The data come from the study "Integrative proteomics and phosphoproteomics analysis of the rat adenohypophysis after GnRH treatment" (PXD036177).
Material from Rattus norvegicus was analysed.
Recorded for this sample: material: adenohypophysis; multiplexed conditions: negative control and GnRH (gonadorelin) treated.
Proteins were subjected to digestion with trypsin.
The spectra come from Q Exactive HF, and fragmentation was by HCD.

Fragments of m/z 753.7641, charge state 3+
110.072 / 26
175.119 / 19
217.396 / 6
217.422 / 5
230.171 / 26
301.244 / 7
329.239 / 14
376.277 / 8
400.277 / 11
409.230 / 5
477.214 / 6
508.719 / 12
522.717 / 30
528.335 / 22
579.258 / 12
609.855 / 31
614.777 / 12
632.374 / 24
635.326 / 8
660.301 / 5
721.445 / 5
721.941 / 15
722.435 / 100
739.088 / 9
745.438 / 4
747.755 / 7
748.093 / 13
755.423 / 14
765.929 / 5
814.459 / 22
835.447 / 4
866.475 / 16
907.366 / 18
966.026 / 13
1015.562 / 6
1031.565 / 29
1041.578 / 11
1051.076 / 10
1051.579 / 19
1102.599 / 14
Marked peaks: 175.119: y(1), 632.374: y(6), 609.855: y(9)^2+, 866.475: y(14)^2+, 966.026: y(16)^2+, 329.239: b(1), 400.277: b(2), 528.335: b(3), 1041.578: b(8), 814.459: b(11)^2+, 765.929: y(12)-NH3^2+, 301.244: a(1), 747.755: precursor-H2O^3+, 748.093: precursor-NH3^3+, 230.171: intact tag
Match: (+229.16)-VAQPSITDNK(+229.16)DGTVTVR (good, 90%)
Chemical formula: C91[13C]8H169N25[15N]2O32 | Precursor mass error: +3.0 ppm | Matched intensity: 39% | Source protein: Filamin A (Flna, A0A8I5ZV49) | Taxon: Rattus norvegicus | Measured neutral mass: 2258.270 Da | Stretches of unproven order: P4-D8, N9-D11, G12-V16
Probably mixed in: (+229.16)-AEDDSC(+57.02)HLAPVSIPEPHR/3 at m/z 753.71, with 409.230: y(3), 635.326: y(5), 660.301: b(4), 835.447: y(7), 907.366: b(6), 1031.565: y(9), 1102.599: y(10)